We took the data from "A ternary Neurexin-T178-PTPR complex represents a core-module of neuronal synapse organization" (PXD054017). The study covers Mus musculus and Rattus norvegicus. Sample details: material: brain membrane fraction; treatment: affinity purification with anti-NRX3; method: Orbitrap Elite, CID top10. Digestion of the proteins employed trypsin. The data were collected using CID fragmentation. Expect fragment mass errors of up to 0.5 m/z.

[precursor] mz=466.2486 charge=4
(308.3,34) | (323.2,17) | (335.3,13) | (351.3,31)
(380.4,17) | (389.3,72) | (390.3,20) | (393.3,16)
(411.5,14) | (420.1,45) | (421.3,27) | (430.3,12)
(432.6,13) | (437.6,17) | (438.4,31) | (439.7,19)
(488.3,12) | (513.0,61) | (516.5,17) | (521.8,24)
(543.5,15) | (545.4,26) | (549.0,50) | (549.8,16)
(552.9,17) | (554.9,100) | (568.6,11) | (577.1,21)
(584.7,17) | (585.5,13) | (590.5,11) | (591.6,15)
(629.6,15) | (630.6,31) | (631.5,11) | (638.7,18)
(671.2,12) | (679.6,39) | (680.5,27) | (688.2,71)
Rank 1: RPLNDNQWHNVVITR - probable
Theoretical neutral mass: 1860.9707 Da
Matched intensity: 32%
Specificity: one end was not made by the enzyme
Order not shown by the fragments: R1-N6, Q7-H9, N10-V11, I13-R15
Ion assignments: 351.3 = y6^2, 389.3 = y3, 390.3 = y3 M+1, 420.1 = y7^2 or b7^2, 488.3 = y4, 513.0 = y8^2 or b8^2, 577.1 = y9^2, 688.2 = b11^2